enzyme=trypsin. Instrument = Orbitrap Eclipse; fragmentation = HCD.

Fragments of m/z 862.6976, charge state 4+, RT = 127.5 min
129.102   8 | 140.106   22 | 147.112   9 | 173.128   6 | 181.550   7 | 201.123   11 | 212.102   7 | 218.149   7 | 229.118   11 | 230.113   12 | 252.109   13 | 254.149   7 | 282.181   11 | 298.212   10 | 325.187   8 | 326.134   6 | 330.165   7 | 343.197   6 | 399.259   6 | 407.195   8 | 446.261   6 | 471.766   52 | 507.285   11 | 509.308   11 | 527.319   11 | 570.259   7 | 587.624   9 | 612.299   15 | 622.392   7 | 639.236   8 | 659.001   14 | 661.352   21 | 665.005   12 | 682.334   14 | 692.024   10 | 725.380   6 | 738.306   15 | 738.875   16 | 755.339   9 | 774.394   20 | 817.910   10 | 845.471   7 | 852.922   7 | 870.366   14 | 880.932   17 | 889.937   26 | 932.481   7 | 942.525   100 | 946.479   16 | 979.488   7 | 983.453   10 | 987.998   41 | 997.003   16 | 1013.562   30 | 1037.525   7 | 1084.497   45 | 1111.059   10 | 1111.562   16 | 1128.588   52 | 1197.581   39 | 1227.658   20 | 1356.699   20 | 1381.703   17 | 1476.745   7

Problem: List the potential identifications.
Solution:
#1 NHEEEVKGLQAQIASSGLTVEVDAPK[+56.0262]SQDLAK | probable

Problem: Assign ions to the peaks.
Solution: {"129.102": "y1-H2O", "147.112": "y1", "201.123": "y2-NH3", "218.149": "y2", "229.118": "internal-EV", "252.109": "b2", "282.181": "internal-PK[+56.0262]", "330.165": "internal-TVE", "446.261": "y4", "471.766": "y8^2", "507.285": "y9^2", "612.299": "internal-PK[+56.0262]SQD", "639.236": "b5", "661.352": "y6", "665.005": "b19^3", "682.334": "b12^2", "725.380": "internal-PK[+56.0262]SQDL", "738.306": "b6", "738.875": "b13^2", "774.394": "b14^2", "817.910": "b15^2", "845.471": "y7", "880.932": "b17-H2O^2", "889.937": "b17^2", "942.525": "y8", "946.479": "b18^2", "987.998": "b19-H2O^2", "997.003": "b19^2", "1013.562": "y9", "1037.525": "b20-H2O^2", "1111.059": "b21^2", "1111.562": "y10-NH3", "1128.588": "y10", "1227.658": "y11", "1356.699": "y12", "1476.745": "b13"}

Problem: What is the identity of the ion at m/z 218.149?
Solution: m/z 218.149 is identified as y2, representing the last 2 residues (AK), charge 1+.

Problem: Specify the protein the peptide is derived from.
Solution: Keratin, type I cytoskeletal 18 (KRT18, P05783, Homo sapiens), residues 216 to 247.